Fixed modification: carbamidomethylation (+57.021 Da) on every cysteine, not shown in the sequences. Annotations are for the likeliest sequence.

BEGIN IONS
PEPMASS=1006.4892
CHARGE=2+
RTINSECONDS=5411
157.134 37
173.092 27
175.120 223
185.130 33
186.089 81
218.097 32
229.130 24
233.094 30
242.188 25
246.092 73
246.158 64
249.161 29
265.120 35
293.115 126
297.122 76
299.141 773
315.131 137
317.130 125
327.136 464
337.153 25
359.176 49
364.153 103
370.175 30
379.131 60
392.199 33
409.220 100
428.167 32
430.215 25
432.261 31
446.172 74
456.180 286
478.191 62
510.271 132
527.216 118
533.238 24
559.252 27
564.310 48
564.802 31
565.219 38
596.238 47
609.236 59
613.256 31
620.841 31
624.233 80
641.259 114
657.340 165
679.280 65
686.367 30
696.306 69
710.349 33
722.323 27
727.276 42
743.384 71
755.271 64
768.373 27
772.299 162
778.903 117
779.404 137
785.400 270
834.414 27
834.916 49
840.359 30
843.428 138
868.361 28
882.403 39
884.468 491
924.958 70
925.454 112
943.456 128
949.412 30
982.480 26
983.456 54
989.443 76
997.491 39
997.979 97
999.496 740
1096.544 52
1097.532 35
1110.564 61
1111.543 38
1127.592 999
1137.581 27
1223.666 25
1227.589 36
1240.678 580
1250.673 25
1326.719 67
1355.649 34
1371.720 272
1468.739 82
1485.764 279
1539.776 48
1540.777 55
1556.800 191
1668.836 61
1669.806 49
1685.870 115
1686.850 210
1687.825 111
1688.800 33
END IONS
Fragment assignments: 1127.592 = y(9) | 299.141 = a(2) | 999.496 = y(8) | 1240.678 = y(10) | 884.468 = y(7) | 327.136 = b(2) | 456.180 = b(3) | 1485.764 = y(12) | 1371.720 = y(11) | 785.400 = y(6) | 175.120 = y(1) | 1556.800 = y(13) | 657.340 = y(5) | 772.299 = b(6) | 843.428 = y(14)++ | 779.404 = y(13)++ iso1 | 315.131 = internal EAN | 510.271 = y(4) | 293.115 = internal YE | 317.130 = internal ANM | 527.216 = b(4) | 778.903 = y(13)++ | 641.259 = b(5) | 925.454 = y(15)++ iso1 | 364.153 = internal YEA | 409.220 = y(3) | 997.979 = precursor-NH3++ | 1468.739 = y(12)-NH3 | 186.089 = internal AN | 624.233 = b(5)-NH3 | 297.122 = internal EAN-H2O | 446.172 = internal EANM | 246.092 = internal NM | 743.384 = y(12)++ | 924.958 = y(15)++ | 246.158 = y(2) | 755.271 = b(6)-NH3 | 1110.564 = y(9)-NH3 | 1540.777 = y(13)-NH3 iso1 | 834.916 = y(14)-NH3++ | 359.176 = internal NMI | 1539.776 = y(13)-NH3 | 997.491 = precursor-H2O++ | 1227.589 = b(10) | 265.120 = internal TY | 1355.649 = b(11) | 392.199 = y(3)-NH3 | 218.097 = internal NM-CO | 620.841 = y(10)++ | 686.367 = y(11)++ | 868.361 = b(7)-NH3 | 834.414 = y(14)-H2O++ | 768.373 = y(6)-NH3 | 430.215 = internal ANMI | 242.188 = internal IK | 229.130 = y(2)-NH3
Leading candidate: YYEANMIKDVQFTYAR (confidence 99%)
PTMs: none; Error: +6.4 ppm; Share of listed intensity explained: 80%; From protein: Vitellogenin (A0A8R2M827); Taxon: Bombyx mori; Measured neutral mass: 2010.964 Da; Residues whose order the peaks leave open: none

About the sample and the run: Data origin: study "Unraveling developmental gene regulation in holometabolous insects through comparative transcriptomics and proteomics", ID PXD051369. Sample organism: Bombyx mori. Sample conditions: material: whole animal; time: egg, freshly laid (white); stage: egg. Digestion: trypsin. The spectra come from Orbitrap Exploris 480, and fragmentation was by HCD.